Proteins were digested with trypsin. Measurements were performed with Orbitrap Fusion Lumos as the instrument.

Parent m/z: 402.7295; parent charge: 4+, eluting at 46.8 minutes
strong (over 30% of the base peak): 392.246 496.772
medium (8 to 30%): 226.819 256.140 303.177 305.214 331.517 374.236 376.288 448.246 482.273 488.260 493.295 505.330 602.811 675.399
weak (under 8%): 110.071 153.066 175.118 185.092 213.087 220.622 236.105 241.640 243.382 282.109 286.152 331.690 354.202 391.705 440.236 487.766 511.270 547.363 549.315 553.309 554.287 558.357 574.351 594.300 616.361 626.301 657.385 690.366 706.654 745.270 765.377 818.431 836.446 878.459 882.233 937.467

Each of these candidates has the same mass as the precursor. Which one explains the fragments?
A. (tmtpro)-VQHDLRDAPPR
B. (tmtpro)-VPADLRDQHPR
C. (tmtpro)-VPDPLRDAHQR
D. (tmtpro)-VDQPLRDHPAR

Answer: C
Matched b and y ions by option: 2 for A, 3 for B, 15 for C and 2 for D.

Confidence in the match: 99%
Assignments:
110.07,immonium H
175.12,y1+
185.09,int PD-CO
213.09,int PD
220.62,y3++
256.14,y4++
286.15,y2-NH3+
303.18,y2+
305.21,tag ion
331.52,y8+++
376.29,a1+
391.71,y6++
440.24,y3+
448.25,y7++
482.27,int DPLR
487.77,y8-H2O++
488.26,y8-NH3++
496.77,y8++
511.27,y4+
549.32,b7++
553.31,int PLRDA
554.29,y9++
594.30,y10-NH3++
602.81,y10++
616.36,b3+
626.30,y5+
690.37,int PLRDAH
765.38,y6-NH3+
878.46,y7-NH3+